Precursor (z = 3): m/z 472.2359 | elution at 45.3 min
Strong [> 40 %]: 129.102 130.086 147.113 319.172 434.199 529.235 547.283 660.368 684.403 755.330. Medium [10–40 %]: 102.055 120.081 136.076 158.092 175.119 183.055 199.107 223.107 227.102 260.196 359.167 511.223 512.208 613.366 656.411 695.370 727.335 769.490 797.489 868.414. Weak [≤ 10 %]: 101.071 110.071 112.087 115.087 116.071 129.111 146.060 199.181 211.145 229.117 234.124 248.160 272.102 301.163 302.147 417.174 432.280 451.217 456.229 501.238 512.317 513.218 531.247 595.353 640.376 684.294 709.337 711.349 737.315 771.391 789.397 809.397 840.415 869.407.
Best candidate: ERENPEILN(deam)GSR 0.99
Formula: C57H95N19O23
Calculated mass: 1413.6848 Da
Precursor mass error: +0.7 ppm
Bonds covered: 6 of 11
Protein: Signal recognition particle protein (ffh, Q9ZK62)
Location: 380-391
Neutral mass: 1413.686 Da
Stretches of unproven order: E1-N4, P5-E6, G10-S11
Identified fragments:
102.06 → a1
112.09 → imm. R-17
158.09 → y1-17
175.12 → y1
199.11 → int(PE-28)
227.10 → int(PE)
229.12 → int(LN(deam))
301.16 → y3-18
302.15 → y3-17
319.17 → y3
417.17 → y4-17
434.20 → y4
501.24 → a4
511.22 → b4-18
512.21 → b4-17
529.24 → b4
547.28 → y5
660.37 → y6
727.34 → a6
737.32 → b6-18
755.33 → b6
771.39 → y7-18
840.42 → a7
868.41 → b7

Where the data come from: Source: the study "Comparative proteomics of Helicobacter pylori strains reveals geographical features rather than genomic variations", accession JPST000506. Sample details: organism: Helicobacter pylori. Enzymatic digestion was performed using trypsin.